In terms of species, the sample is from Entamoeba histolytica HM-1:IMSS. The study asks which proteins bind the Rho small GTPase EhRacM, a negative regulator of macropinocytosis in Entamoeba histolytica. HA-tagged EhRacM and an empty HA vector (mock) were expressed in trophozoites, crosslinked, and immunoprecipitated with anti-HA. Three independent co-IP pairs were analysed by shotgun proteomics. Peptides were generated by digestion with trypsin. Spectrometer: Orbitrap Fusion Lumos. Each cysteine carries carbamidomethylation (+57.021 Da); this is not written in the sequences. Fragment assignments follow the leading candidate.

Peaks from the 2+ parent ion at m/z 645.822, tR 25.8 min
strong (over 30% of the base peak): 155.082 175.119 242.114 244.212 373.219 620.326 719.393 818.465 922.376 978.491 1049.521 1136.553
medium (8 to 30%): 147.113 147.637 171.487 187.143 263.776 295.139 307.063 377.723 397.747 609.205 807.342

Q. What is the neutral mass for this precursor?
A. (m/z − 1.00728) × 2 = 1289.629 Da.

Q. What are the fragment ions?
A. 147.113 = y1 | 620.326 = y5 | 719.393 = y6 | 818.465 = y7 | 978.491 = y8 | 1049.521 = y9 | 1136.553 = y10 | 155.082 = b2 | 242.114 = b3 | 295.139 = b4-H2O

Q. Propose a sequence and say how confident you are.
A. GPSACVVEESKK, 99%

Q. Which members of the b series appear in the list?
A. b2 and b3.

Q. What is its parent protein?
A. Uncharacterized protein (EHI_069560, C4LWP4), residues 134 to 145.

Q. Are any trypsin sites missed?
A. 1; cleavage was missed after K11.

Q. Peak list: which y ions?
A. y1, y5, y6, y7, y8, y9 and y10.